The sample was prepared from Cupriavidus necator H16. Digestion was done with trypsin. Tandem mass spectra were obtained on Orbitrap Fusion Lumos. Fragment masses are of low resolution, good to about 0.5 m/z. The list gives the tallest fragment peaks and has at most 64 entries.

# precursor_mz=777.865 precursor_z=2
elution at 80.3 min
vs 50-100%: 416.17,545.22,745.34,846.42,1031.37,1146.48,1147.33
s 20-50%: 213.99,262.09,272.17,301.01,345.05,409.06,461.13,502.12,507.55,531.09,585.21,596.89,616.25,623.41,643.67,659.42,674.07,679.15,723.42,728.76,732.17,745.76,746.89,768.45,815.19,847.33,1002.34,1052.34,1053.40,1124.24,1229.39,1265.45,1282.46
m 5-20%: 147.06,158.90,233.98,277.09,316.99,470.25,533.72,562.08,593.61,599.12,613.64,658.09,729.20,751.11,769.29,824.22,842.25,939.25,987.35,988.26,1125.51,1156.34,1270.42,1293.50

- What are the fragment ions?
  1146.48 y11, 846.42 y8, 1031.37 y10, 1147.33 y11 M+1, 545.22 y5, 416.17 y4, 745.34 y7, 409.06 b3, 847.33 y8 M+1, 345.05 y3, 262.09 b2, 233.98 a2, 1293.50 y12

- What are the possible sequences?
  NFM(ox)DGQTSIEAAVR (high, 99%)

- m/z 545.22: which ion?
  The annotation at m/z 545.22 is y5, which stands for the last 5 residues (EAAVR), charge 1+.